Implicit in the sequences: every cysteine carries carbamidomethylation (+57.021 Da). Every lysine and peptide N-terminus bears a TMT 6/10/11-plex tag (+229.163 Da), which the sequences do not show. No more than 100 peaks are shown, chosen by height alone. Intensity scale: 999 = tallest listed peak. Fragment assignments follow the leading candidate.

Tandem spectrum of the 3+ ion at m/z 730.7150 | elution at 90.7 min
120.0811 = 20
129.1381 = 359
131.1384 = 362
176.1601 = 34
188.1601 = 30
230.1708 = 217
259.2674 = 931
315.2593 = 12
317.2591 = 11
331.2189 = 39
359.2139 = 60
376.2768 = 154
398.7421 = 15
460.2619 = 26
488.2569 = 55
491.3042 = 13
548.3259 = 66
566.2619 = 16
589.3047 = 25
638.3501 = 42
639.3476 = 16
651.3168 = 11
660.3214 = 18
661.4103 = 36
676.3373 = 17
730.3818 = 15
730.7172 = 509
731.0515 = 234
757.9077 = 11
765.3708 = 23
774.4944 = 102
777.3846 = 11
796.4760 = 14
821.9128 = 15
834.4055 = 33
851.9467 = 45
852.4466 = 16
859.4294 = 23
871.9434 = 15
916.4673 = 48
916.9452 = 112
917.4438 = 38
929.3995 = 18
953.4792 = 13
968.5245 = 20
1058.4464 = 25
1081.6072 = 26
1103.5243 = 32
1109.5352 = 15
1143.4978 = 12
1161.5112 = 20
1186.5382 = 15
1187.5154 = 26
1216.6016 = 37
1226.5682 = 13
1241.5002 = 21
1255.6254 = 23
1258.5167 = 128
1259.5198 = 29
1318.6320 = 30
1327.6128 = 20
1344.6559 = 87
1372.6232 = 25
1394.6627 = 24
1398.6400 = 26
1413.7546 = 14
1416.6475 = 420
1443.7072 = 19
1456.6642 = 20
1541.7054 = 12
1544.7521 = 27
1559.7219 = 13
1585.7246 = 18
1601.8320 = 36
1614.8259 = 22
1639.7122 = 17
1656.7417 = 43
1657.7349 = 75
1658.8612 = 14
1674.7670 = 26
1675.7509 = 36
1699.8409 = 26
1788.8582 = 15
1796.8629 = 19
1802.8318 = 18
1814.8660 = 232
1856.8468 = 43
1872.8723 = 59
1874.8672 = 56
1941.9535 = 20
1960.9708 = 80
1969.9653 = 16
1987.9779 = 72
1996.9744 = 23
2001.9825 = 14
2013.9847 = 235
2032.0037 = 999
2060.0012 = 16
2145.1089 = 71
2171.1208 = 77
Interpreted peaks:
120.0811	immonium F
129.1381	tag reporter
131.1384	tag reporter
230.1708	intact tag
331.2189	a1
359.2139	b1
376.2768	y1
460.2619	a2
488.2569	b2
491.3042	y2
548.3259	y3
589.3047	b3
661.4103	y4
676.3373	b4
730.7172	precursor^3
731.0515	precursor^3 M+1
757.9077	y12^2
774.4944	y5
777.3846	b5
834.4055	b6
851.9467	y14^2
852.4466	y14^2 M+1
916.4673	y15^2
968.5245	y7
1081.6072	y8
1109.5352	b8
1398.6400	b11-H2O
1413.7546	y11
1416.6475	b11
1601.8320	y13
1699.8409	b14
1796.8629	b15-H2O
1814.8660	b15
Shortlist:
  EETSTGFQLGDLIGDK and a sodium ion in place of a proton (+21.982 Da), position not fixed by the fragments (probable, 90%)
Measured neutral mass: 2189.123 Da

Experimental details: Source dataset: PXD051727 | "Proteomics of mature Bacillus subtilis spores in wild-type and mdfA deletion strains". Organism(s): Bacillus subtilis PY79. The peptides come from proteins digested with trypsin. Acquisition was done on Orbitrap Fusion.